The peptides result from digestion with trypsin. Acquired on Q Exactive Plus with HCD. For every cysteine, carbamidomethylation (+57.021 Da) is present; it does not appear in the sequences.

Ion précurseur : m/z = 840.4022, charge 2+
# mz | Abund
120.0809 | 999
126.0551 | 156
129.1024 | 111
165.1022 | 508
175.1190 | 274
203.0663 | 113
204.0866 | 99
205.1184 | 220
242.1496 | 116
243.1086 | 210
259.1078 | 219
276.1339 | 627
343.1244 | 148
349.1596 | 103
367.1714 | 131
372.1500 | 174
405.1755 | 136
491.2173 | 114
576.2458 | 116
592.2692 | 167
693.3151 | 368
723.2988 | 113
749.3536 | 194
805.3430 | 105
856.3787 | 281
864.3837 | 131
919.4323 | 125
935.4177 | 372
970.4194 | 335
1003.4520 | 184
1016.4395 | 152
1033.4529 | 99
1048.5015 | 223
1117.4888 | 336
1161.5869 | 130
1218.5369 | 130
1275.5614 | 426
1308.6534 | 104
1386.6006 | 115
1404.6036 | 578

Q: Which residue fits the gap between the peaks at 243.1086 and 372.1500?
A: Observed difference: 129.0414. Matching residue: glutamate (E). Residue mass: 129.0426.

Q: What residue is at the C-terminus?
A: R, that is, arginine.

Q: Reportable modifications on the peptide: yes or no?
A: No, nothing to report.

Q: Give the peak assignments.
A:
y1 175.12
y7 749.35
y8 864.38
y9 935.42
y10 1048.50
y11 1161.59
y12 1308.65
b2 243.11
b3 372.15
internal-QEF 405.18
immonium F 120.08

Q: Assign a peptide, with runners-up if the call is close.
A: NQEFLIADGNSTQSR - firm, 99%

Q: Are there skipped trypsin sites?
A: Zero missed sites.

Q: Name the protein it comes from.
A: Coiled-coil protein (GL50803_0017058, A0A644F7M3, Giardia intestinalis), residues 516 to 530.